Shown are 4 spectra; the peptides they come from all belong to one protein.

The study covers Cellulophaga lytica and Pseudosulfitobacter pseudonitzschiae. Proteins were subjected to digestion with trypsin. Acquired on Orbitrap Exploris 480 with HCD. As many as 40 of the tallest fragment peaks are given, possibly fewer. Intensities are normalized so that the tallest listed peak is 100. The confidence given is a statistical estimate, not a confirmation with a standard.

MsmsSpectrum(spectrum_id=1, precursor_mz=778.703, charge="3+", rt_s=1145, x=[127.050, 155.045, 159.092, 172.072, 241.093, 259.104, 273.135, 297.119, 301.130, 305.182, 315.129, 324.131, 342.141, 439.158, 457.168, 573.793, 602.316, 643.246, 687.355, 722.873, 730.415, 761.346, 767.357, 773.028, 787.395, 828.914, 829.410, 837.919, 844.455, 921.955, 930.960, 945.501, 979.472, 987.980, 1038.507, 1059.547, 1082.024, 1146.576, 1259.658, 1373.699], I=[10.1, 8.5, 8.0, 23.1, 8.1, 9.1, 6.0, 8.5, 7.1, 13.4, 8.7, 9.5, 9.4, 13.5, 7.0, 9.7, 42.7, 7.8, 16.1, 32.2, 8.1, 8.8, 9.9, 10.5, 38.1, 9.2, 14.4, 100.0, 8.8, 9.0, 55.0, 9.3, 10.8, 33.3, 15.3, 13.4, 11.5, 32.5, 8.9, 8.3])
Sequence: GNSTNWTEANLSNTNKPAEGTK
Confidence in the match: near certain, 99%
Assignments: 155.045 (b2-NH3); 159.092 (W immonium); 172.072 (b2); 241.093 (b3-H2O); 259.104 (b3); 273.135 (internal NW-CO); 297.119 (internal EAN-H2O); 301.130 (internal NW); 305.182 (y3); 315.129 (internal EAN); 342.141 (b4-H2O); 457.168 (b5-NH3); 573.793 (y11²⁺); 602.316 (y6); 643.246 (b6-NH3); 687.355 (y13²⁺); 722.873 (y14²⁺); 730.415 (y7); 773.028 (p-NH3³⁺); 787.395 (y15²⁺); 828.914 (y16-H2O²⁺); 829.410 (y16-NH3²⁺); 837.919 (y16²⁺); 844.455 (y8); 921.955 (y17-H2O²⁺); 930.960 (y17²⁺); 945.501 (y9); 979.472 (y18-NH3²⁺); 987.980 (y18²⁺); 1038.507 (y19²⁺); 1059.547 (y10); 1082.024 (y20²⁺); 1146.576 (y11); 1259.658 (y12); 1373.699 (y13)

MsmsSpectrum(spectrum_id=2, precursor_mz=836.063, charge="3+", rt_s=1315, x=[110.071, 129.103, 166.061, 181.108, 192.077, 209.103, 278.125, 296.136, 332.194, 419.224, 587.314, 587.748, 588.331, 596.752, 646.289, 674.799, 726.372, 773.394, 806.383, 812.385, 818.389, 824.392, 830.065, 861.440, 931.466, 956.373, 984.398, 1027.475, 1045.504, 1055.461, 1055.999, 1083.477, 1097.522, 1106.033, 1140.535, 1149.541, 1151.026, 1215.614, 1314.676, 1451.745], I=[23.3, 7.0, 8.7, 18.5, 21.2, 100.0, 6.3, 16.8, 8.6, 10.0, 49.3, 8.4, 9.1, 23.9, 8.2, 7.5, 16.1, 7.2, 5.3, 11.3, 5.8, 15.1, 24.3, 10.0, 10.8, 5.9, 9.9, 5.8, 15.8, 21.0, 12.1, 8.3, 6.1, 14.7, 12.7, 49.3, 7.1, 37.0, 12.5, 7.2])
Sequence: AHSTGSEDNGVHVGINGTWPASGQK
Confidence in the match: near certain, 99%
Assignments: 110.071 (H immonium); 129.103 (y1-H2O); 181.108 (a2); 209.103 (b2); 278.125 (b3-H2O); 296.136 (b3); 332.194 (y3); 419.224 (y4); 587.314 (y6); 587.748 (b12-H2O²⁺); 596.752 (b12²⁺); 646.289 (b13²⁺); 674.799 (b14²⁺); 726.372 (y14²⁺); 773.394 (y7); 812.385 (y24³⁺); 830.065 (p-H2O³⁺); 861.440 (y17²⁺); 931.466 (y9); 956.373 (b10); 1045.504 (y10); 1097.522 (y22-NH3²⁺); 1106.033 (y22²⁺); 1140.535 (y23-H2O²⁺); 1149.541 (y23²⁺); 1215.614 (y12); 1314.676 (y13); 1451.745 (y14)

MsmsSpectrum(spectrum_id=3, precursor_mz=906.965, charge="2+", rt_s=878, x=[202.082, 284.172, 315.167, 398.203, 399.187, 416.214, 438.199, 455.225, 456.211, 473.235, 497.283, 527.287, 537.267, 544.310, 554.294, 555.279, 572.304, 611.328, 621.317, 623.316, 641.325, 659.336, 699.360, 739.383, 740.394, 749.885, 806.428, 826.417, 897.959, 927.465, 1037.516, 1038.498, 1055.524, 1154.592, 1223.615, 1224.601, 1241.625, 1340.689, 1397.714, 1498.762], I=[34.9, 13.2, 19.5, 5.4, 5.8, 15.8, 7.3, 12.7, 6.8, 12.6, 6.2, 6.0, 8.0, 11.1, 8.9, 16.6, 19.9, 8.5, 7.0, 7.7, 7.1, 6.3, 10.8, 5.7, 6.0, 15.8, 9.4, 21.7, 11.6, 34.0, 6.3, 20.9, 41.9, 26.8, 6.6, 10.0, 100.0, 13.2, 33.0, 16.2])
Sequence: SNLTGVSVQTSQNNVHK
Confidence in the match: near certain, 99%
Assignments: 202.082 (b2); 284.172 (y2); 315.167 (b3); 398.203 (b4-H2O); 399.187 (b4-NH3); 416.214 (b4); 455.225 (b5-H2O); 456.211 (b5-NH3); 473.235 (b5); 497.283 (y4); 544.310 (a6); 554.294 (b6-H2O); 555.279 (b6-NH3); 572.304 (b6); 611.328 (y5); 621.317 (y11²⁺); 641.325 (b7-H2O); 659.336 (b7); 699.360 (y13²⁺); 739.383 (y6); 740.394 (b8-H2O); 749.885 (y14²⁺); 806.428 (y15²⁺); 826.417 (y7); 897.959 (p-H2O²⁺); 927.465 (y8); 1037.516 (y9-H2O); 1038.498 (y9-NH3); 1055.524 (y9); 1154.592 (y10); 1223.615 (y11-H2O); 1224.601 (y11-NH3); 1241.625 (y11); 1340.689 (y12); 1397.714 (y13); 1498.762 (y14)

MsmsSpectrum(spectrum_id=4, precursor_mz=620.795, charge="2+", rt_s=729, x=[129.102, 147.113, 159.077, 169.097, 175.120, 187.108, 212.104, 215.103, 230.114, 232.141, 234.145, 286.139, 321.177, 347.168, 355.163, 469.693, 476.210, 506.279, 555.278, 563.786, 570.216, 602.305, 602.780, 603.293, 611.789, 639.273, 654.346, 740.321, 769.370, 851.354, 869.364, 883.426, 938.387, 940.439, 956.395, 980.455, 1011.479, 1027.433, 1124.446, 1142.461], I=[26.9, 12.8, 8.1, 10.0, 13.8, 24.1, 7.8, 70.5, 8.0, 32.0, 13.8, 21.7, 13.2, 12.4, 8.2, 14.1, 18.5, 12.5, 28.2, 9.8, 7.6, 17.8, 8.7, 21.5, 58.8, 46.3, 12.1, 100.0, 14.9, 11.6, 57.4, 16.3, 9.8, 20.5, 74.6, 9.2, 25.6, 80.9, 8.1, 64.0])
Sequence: QTAGNDVSFSSK
Confidence in the match: near certain, 99%
Assignments: 129.102 (y1-H2O); 147.113 (y1); 212.104 (b2-H2O); 230.114 (b2); 234.145 (y2); 321.177 (y3); 555.278 (y5); 570.216 (b6-NH3); 611.789 (p-H2O²⁺); 654.346 (y6); 769.370 (y7); 940.439 (y9); 1011.479 (y10)

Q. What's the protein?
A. Carbohydrate binding family 6 (Celly_3114, F0RDX6, Cellulophaga lytica).

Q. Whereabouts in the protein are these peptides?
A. SNLTGVSVQTSQNNVHK (442-458), GNSTNWTEANLSNTNKPAEGTK (716-737), QTAGNDVSFSSK (770-781), AHSTGSEDNGVHVGINGTWPASGQK (1047-1071).

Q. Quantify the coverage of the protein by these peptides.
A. 6% coverage, from 76 of 1233 residues.